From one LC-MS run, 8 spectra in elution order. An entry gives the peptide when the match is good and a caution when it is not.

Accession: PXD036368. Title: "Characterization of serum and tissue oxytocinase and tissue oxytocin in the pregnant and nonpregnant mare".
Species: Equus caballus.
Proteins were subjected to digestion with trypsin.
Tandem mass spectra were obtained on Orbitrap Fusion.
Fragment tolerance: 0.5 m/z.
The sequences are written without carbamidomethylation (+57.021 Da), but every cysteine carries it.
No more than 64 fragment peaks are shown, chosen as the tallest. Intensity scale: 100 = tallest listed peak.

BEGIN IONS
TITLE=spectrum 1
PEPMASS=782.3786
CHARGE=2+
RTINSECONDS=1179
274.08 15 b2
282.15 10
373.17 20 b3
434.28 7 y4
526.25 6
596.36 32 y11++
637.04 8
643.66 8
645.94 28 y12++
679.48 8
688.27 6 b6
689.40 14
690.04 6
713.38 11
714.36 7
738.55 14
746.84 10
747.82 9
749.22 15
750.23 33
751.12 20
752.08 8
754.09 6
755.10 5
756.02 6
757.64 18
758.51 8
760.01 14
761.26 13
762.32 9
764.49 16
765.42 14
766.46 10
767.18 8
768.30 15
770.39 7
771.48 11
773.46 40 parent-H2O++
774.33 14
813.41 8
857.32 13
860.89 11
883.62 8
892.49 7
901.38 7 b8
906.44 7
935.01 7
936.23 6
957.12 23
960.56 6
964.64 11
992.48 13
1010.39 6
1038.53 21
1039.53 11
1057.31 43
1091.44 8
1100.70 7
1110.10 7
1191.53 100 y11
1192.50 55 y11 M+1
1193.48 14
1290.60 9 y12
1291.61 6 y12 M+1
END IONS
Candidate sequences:
* LCVPAM[Oxidation]NVNDSVTK | favoured

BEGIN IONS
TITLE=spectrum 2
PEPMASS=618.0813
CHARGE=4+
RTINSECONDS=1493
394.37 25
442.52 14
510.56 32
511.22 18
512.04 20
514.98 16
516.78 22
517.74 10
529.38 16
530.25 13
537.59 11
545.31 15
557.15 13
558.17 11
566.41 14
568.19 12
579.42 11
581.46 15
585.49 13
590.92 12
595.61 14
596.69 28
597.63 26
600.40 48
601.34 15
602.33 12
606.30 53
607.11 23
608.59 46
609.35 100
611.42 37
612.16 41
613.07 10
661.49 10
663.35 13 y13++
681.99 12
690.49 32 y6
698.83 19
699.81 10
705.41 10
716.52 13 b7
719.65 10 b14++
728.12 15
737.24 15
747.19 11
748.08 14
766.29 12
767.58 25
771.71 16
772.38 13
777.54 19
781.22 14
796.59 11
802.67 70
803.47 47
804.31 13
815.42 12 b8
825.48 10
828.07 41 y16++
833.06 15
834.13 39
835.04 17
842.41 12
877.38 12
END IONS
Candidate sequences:
* KGVNFAVVITDGHVTGSPCGGIKR | secure
Modified residues: only the fixed ones | Calculated monoisotopic mass: 2468.2958 Da

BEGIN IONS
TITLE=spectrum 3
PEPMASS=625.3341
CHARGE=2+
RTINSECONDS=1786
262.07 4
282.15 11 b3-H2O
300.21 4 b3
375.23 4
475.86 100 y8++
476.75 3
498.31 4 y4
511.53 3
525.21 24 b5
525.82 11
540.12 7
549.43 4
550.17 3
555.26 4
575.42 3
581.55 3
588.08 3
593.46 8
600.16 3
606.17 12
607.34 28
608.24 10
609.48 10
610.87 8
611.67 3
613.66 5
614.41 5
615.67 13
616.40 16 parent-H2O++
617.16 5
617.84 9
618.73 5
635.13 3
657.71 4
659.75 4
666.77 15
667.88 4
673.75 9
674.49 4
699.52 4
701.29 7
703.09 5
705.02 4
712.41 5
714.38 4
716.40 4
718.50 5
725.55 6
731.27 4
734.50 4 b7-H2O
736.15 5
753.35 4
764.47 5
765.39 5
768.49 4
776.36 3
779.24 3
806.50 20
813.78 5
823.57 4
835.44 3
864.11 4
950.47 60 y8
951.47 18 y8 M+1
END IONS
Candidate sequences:
* LSVPQNLM[Oxidation]FGK | probable
Modified residues: oxidation on M8 | Calculated monoisotopic mass: 1248.6536 Da

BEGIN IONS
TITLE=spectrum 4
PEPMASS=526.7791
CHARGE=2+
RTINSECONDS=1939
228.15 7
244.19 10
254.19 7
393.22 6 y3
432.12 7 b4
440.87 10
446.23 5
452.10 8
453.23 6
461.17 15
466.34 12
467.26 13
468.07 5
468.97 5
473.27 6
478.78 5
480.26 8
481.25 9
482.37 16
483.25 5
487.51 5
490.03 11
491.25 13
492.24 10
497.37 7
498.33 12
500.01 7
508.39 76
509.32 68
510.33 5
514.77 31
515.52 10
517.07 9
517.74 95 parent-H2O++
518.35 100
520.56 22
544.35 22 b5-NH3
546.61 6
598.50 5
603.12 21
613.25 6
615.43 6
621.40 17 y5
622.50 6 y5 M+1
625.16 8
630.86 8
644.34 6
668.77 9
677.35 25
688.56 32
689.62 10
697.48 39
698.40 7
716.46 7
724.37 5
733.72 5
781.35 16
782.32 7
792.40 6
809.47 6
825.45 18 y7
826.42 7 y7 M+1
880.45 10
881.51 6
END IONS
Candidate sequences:
* LNGFEVFAR | uncertain

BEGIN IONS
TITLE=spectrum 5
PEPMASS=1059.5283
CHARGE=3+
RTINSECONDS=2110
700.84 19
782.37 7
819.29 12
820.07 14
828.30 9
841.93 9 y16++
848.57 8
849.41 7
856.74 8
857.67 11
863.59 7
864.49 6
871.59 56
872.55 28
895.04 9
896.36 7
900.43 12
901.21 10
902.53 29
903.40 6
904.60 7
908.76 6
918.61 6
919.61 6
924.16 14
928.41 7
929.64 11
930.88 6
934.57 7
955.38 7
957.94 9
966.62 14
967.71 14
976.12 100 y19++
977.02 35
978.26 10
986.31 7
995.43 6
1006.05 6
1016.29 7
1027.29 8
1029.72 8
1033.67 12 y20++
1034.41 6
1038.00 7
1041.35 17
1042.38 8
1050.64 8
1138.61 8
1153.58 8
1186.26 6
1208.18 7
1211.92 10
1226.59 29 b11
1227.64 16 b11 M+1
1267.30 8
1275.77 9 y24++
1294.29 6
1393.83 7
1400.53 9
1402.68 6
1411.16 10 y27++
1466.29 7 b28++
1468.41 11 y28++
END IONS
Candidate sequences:
* KIDAAQNWLADPNGGPEGEEQIRGALAEAR | probable
Modified residues: none | Calculated monoisotopic mass: 3175.5647 Da

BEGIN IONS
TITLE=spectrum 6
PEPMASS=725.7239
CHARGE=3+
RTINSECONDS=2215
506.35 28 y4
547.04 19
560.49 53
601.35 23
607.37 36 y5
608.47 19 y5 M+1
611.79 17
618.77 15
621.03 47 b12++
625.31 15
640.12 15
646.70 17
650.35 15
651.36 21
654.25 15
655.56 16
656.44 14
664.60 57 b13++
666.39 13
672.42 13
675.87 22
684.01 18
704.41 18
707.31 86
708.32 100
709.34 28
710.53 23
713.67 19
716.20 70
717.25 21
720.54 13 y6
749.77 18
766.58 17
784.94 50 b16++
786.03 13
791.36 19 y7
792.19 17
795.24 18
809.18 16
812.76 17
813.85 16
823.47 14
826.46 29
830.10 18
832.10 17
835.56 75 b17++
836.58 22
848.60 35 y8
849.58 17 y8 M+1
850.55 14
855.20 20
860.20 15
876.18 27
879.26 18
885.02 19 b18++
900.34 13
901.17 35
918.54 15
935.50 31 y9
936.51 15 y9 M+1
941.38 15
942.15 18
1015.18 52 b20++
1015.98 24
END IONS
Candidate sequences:
* KGEPITTEDLGVSGALTVLM[Oxidation]K | probable
Modified residues: oxidation on M20 | Calculated monoisotopic mass: 2174.1504 Da

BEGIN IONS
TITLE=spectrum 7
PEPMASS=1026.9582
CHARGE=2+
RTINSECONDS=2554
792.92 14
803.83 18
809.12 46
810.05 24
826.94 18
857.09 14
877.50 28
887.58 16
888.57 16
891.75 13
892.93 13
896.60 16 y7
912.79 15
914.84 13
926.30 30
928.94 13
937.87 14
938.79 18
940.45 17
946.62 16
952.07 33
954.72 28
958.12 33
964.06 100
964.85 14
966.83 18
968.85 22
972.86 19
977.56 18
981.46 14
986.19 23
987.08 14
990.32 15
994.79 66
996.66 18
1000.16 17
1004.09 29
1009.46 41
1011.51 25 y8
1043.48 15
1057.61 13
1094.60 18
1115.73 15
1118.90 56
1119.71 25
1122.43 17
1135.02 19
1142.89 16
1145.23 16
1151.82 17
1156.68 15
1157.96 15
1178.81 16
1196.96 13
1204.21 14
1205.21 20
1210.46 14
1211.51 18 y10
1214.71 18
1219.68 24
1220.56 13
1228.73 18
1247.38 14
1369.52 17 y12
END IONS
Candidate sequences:
* GHNDLM[Oxidation]GTAEDFADQFLR | probable
Modified residues: oxidation on M6 | Calculated monoisotopic mass: 2051.9007 Da

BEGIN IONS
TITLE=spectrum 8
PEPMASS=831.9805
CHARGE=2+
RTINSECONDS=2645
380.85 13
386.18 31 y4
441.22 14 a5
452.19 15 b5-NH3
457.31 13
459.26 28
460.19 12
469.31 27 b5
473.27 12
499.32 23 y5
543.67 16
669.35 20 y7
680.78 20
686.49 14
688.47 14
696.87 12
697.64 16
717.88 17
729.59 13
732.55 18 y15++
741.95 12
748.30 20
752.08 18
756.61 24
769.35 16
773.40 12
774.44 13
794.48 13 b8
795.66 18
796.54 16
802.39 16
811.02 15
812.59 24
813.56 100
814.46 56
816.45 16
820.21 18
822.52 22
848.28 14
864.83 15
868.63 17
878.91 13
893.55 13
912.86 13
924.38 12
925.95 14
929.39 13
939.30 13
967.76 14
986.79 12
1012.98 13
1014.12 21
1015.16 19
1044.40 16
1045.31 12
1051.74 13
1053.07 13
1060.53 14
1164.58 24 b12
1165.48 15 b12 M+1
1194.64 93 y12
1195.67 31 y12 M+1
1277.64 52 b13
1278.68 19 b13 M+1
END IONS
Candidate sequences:
* AQVGLPEVSLGLLPGGR | secure
Modified residues: none | Calculated monoisotopic mass: 1661.9465 Da